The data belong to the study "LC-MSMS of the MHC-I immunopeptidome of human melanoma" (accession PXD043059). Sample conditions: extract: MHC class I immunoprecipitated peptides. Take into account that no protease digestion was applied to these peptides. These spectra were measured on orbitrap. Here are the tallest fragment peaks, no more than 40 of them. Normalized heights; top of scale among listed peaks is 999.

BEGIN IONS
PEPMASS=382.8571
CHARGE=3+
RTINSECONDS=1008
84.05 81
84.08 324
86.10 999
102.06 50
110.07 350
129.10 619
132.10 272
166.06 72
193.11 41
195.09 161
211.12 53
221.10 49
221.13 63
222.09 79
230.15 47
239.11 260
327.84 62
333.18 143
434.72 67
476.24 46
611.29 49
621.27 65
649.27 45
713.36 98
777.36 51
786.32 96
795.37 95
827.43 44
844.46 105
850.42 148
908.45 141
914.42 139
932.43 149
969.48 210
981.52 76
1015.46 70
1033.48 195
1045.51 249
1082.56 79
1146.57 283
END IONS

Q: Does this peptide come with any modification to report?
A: Yes: oxidation on M6.

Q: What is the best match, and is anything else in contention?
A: THDREM[Oxidation]TKL (secure, 98%)

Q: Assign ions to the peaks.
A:
y1: 132.10
y7: 908.45
y8: 1045.51
b2: 239.11
b6: 786.32
b8: 1015.46
y7-CH4SO: 844.46
b2-H2O: 221.10
b5-H2O: 621.27
a2: 211.12
TK internal: 230.15
imm. E-H2O: 84.05
imm. K-NH3: 84.08
imm. L/I: 86.10
imm. E: 102.06
imm. H: 110.07

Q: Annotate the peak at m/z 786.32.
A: m/z 786.32: b6, the first 6 residues (THDREM), charge 1+.